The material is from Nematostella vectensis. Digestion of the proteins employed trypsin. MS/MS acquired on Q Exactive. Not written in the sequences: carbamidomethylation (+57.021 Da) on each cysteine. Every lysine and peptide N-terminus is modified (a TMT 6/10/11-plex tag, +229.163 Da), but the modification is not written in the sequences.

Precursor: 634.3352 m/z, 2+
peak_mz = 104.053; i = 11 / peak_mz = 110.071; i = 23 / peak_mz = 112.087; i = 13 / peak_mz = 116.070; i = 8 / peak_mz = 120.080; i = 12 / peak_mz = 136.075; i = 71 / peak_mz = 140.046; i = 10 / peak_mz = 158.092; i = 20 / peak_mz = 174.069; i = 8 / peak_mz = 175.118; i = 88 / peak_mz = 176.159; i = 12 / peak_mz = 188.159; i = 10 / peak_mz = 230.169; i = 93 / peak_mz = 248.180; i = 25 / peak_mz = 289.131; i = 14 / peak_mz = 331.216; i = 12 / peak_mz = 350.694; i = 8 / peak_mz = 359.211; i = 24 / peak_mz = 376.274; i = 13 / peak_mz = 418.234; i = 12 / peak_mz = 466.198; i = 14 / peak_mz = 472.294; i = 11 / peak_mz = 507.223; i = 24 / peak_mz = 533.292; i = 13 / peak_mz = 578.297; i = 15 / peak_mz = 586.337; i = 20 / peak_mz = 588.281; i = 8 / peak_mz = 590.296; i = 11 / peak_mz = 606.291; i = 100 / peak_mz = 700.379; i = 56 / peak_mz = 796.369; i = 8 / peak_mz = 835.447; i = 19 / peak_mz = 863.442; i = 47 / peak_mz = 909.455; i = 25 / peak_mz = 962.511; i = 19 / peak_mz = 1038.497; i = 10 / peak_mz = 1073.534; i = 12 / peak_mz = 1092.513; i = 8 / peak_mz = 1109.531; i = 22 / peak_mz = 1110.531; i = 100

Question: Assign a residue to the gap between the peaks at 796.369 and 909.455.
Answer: The observed gap, 113.086, agrees with the residue mass of leucine or isoleucine (L/I), 113.084.

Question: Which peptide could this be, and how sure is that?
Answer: ELNNYVMR
Confidence in the match: secure, 99%

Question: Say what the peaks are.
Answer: y1 (175.12), y6 (796.37), y7 (909.46), b1 (359.21), b2 (472.29), b3 (586.34), b4 (700.38), b5 (863.44), b6 (962.51), y1-NH3 (158.09), y2-NH3 (289.13), a1 (331.22), a5 (835.45), imm M (104.05), imm R-NH3 (112.09), imm Y (136.08), cleaved tag (230.17)

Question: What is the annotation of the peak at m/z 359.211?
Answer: m/z 359.211: b1, the first residue (E), charge 1+.

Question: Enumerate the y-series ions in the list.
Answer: y1, y6 and y7.